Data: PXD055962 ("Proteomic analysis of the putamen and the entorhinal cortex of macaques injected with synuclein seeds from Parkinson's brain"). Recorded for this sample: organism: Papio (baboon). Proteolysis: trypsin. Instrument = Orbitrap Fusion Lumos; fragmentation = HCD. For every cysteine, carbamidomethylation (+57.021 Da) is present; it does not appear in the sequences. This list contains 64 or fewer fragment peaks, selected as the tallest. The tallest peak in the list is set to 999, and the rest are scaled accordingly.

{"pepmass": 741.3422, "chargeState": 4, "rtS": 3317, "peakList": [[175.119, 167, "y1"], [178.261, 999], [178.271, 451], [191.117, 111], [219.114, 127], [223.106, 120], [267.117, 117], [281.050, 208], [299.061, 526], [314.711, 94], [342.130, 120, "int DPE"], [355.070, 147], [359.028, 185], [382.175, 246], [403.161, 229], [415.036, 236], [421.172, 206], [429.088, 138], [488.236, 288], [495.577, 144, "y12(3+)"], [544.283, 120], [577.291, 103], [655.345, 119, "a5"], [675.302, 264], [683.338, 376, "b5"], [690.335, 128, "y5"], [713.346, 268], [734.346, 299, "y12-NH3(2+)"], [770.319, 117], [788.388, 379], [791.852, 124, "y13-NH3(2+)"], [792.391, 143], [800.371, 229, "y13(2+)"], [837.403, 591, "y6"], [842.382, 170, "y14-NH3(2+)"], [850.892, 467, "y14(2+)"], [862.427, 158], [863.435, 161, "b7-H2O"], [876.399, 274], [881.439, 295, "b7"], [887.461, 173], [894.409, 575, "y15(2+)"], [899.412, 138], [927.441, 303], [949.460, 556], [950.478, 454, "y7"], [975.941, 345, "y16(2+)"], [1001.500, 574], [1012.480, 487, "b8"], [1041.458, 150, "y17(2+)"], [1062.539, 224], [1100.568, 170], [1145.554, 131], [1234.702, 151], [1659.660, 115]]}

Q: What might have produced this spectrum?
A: YKVEYPTMYSTDPENGHIFNCIQR, high

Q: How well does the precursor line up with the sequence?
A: Taking 741.3429 as the calculated m/z, the error equals -1.0 ppm.

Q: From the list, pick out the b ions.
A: b5, b7 and b8.

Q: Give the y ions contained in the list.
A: y1, y5, y6, y7, y12, y13, y14, y15, y16 and y17.